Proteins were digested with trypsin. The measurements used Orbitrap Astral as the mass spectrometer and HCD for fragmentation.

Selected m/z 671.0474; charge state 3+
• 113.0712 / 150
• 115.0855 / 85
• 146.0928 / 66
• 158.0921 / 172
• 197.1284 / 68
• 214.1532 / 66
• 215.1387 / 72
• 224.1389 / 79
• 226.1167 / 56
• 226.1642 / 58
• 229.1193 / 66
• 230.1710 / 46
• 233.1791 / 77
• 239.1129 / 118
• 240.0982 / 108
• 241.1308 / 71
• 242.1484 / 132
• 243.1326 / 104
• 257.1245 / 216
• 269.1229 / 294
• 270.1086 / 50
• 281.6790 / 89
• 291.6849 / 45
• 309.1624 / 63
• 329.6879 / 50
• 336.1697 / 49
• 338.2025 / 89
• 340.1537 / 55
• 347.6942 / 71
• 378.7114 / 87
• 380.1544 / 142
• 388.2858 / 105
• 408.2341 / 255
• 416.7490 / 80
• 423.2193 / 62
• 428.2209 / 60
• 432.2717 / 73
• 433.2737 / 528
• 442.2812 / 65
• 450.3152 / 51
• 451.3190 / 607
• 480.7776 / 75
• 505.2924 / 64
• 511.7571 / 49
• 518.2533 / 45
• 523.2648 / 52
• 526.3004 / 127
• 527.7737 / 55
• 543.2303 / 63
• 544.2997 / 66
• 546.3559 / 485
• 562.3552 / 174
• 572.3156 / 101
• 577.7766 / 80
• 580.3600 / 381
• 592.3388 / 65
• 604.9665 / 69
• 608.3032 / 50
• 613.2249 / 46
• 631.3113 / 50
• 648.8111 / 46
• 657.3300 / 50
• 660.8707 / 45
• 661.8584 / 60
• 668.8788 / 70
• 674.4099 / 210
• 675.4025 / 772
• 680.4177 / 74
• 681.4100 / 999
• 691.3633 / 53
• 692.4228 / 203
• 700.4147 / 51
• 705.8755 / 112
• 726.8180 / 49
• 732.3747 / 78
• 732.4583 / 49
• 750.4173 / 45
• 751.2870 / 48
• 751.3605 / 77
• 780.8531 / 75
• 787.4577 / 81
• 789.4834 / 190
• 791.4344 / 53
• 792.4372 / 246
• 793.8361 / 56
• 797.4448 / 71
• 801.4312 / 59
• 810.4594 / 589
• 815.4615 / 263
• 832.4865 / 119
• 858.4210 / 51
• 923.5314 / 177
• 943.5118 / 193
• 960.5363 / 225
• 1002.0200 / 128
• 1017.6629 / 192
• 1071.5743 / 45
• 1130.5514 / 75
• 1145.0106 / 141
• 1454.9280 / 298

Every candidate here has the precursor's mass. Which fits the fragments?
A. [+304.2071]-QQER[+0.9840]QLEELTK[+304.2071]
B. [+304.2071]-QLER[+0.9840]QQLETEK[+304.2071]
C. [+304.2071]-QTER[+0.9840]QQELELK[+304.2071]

B, i.e. [+304.2071]-QLER[+0.9840]QQLETEK[+304.2071]. Tally of matched b and y ions: 4 for A, 15 for B and 3 for C.

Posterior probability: 0.90
Peak assignments: 451.3190 is y1, 226.1642 is y1^2+, 580.3600 is y2, 681.4100 is y3, 810.4594 is y4, 923.5314 is y5, 526.3004 is y6^2+, 668.8788 is y8^2+, 433.2737 is b1, 546.3559 is b2, 675.4025 is b3, 832.4865 is b4, 416.7490 is b4^2+, 960.5363 is b5, 480.7776 is b5^2+, 562.3552 is y2-H2O, 281.6790 is y2-H2O^2+, 792.4372 is y4-H2O, 815.4615 is b4-NH3, 408.2341 is b4-NH3^2+, 943.5118 is b5-NH3, 1071.5743 is b6-NH3, 592.3388 is b7-H2O^2+, 214.1532 is int QL-CO, 215.1387 is int LE-CO, 242.1484 is int QL, 243.1326 is int LE, 257.1245 is int QQ